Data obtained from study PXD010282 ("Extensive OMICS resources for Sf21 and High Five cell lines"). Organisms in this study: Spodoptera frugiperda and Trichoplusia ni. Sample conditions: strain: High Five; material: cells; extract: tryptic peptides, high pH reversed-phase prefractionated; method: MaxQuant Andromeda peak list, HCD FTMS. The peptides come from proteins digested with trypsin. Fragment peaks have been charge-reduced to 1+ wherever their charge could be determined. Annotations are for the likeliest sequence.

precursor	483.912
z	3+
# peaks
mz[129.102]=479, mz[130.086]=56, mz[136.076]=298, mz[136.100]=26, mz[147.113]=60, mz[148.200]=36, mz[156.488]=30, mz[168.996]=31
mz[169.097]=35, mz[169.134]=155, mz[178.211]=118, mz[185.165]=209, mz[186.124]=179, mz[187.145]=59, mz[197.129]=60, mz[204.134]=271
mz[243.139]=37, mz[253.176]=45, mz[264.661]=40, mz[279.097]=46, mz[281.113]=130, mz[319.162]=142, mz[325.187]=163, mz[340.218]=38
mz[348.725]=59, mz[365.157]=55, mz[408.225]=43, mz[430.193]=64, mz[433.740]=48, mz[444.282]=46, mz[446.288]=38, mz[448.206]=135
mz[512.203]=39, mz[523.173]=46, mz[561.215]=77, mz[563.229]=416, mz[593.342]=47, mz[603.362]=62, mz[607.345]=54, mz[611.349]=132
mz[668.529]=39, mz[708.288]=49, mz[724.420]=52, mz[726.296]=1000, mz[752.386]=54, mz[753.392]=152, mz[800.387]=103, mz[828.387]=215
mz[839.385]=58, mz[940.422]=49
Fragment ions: y_1 = 147.113; y_2 = 204.134; y_3 = 319.162; y_4 = 448.206; y_5 = 563.229; y_6 = 726.296; y_7 = 839.385; y_8 = 940.422; b_2 = 186.124; b_6 = 611.349; y_1-H2O = 129.102; y_1-NH3 = 130.086; y_4-H2O = 430.193; y_6-H2O = 708.288; b_2-NH3 = 169.097; b_6-H2O = 593.342; internal PV-CO = 169.134; internal PV = 197.129; internal YD = 279.097; internal PVQ = 325.187; imm Y = 136.076
Candidate peptides:
1. GKPVQTLYDEN(+0.98)GK: 99%
Modified residues: deamidation on N11 | Molecular formula: C63H100N16O23 | Calculated mass: 1448.7147 Da | Backbone bonds with an ion: 9 of 12 | Order not shown by the fragments: G1-K2, P3-Q5